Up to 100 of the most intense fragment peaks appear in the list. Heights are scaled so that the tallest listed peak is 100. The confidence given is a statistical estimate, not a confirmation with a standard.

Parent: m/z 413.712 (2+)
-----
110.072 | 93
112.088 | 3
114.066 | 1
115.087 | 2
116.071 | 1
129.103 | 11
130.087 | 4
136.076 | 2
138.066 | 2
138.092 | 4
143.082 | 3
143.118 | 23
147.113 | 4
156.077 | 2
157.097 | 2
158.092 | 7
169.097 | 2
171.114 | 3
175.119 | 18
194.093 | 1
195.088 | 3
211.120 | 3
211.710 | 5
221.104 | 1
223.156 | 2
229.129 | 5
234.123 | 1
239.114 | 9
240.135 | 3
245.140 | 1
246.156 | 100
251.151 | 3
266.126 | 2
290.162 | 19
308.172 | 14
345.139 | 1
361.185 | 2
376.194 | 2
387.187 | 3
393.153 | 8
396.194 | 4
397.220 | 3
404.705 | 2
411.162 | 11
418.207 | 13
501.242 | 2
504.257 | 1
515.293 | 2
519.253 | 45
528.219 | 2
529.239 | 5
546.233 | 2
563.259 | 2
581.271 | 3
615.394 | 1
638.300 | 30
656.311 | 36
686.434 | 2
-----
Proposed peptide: GLHTGDAR
Certainty: very strong, 99%
Theoretical neutral mass: 825.4093 Da
Share of listed intensity explained: 83%
Source protein: Ribosomal large subunit pseudouridine synthase B (rluB, P35159)
Organism: Bacillus subtilis
Labelled peaks: 175.119 (y1 +R), 246.156 (y2 +A), 361.185 (y3 +D), 418.207 (y4 +G), 519.253 (y5 +T), 656.311 (y6 +H), 171.114 (b2 +GL), 308.172 (b3 +H), 581.271 (b6 +TGD), 158.092 (y1-NH3), 229.129 (y2-NH3), 501.242 (y5-H2O), 638.300 (y6-H2O), 376.194 (y7-H2O²⁺), 290.162 (b3-H2O), 563.259 (b6-H2O), 143.118 (a2), 404.705 (precursor-H2O²⁺), 211.120 (internal HT-CO), 221.104 (internal HT-H2O), 223.156 (internal LH-CO), 239.114 (internal HT), 251.151 (internal LH), 345.139 (internal TGDA), 411.162 (internal HTGD), 110.072 (immonium H), 112.088 (immonium R-NH3)

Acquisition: The sample was prepared from Bacillus subtilis subsp. subtilis str. 168. Sample details: strain: 168. The digest was prepared with trypsin. Mass spectrometer: Q Exactive.